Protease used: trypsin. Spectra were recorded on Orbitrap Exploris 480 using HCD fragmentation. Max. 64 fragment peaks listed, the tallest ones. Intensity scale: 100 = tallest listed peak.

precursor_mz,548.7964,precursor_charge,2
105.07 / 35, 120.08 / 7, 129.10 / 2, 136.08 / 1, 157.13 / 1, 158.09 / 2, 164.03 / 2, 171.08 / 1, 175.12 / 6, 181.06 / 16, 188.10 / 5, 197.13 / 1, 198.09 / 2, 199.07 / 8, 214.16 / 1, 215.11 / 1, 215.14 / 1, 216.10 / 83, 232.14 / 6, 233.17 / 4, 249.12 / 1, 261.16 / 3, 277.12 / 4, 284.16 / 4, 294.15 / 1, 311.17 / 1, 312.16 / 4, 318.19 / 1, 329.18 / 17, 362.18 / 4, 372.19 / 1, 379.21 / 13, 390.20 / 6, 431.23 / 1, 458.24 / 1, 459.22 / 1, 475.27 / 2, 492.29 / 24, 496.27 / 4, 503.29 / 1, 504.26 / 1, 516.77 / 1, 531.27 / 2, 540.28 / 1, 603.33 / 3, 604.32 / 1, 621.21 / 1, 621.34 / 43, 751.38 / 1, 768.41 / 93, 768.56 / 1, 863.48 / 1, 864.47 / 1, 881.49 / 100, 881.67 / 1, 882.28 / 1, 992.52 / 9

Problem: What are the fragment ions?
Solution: imm F = 120.08, y1-NH3 = 158.09, y1 = 175.12, a2 = 188.10, b2-H2O = 198.09, b2-NH3 = 199.07, y2-NH3 = 215.11, b2 = 216.10, y2 = 232.14, internal LF-CO = 233.17, internal FE-CO = 249.12, internal LF = 261.16, internal FE = 277.12, y5++ = 311.17, b3-NH3 = 312.16, b3 = 329.18, y3-NH3 = 362.18, internal LFE-H2O = 372.19, y3 = 379.21, internal LFE = 390.20, b4-NH3 = 459.22, y4-NH3 = 475.27, y4 = 492.29, y8-H2O++ = 496.27, internal LFEL = 503.29, precursor-NH3++ = 540.28, y5-H2O = 603.33, y5-NH3 = 604.32, y5 = 621.34, y6-NH3 = 751.38, y6 = 768.41, y7-H2O = 863.48, y7-NH3 = 864.47, y7 = 881.49, y8-NH3 = 992.52

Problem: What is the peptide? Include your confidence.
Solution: SQLFELFGR
How sure: 99%

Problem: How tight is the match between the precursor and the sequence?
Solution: The calculated value is m/z 548.7929, and the resulting error is +6.3 ppm.